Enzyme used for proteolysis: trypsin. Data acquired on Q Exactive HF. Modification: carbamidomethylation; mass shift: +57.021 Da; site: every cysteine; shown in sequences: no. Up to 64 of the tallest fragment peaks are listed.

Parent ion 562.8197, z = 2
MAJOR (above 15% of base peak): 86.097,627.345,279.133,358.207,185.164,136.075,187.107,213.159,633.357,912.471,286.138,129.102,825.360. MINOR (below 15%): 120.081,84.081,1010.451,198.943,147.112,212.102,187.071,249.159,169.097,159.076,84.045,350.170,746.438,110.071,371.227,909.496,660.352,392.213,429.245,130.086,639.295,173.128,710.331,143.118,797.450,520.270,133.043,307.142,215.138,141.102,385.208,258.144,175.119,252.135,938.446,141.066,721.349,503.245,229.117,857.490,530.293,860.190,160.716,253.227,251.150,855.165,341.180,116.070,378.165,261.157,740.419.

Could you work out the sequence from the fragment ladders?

The precursor ion at m/z 562.8197 carries charge 2+, so its neutral mass is 1123.625 Da.

y ladder (C-terminus first), start = water + proton (19.018):
y1 147.112: +128.094 = K
y2 261.157: +114.045 = N
y3 358.207: +97.050 = P
y4 429.245: +71.038 = A
y5 530.293: +101.048 = T
y6 627.345: +97.052 = P
y8 797.450: +170.105 = maybe A + V, or G + L/I; order not shown
y9 912.471: +115.021 = D
Spacing between the final y ion and MH+: 212.16 = maybe L/I + V; order not shown

From a start of one proton (1.007), the b ions read from the N-terminal end:
b2 213.159: +212.152 = maybe L/I + V; order not shown
b4 385.208: +172.049 = maybe D + G; order not shown

From b 385.208, y 797.450 and the neutral mass: 57.02 = G
From b 385.208, y 627.345 and the neutral mass: 113.09 = L/I

That gives (212.152 Da)DGLPTAPNK; these steps do not settle the rest. I and L are not distinguished.

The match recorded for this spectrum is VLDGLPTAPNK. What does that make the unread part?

VL weighs 212.152, for the gap of 212.152.
Peptide mass: 1123.624 Da (calculated).

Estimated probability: 99%
Assignments:
Imm-L/I	86.097
y6	627.345
y3	358.207
a2	185.164
b2	213.159
y9	912.471
internal LDG	286.138
y1-H2O	129.102
Imm-K-NH3	84.081
y1	147.112
internal PN	212.102
internal AP	169.097
y4	429.245
y1-NH3	130.086
y8	797.450
internal AP-CO	141.102
b4	385.208
internal LD	229.117
y5	530.293
y3-NH3	341.180
y2	261.157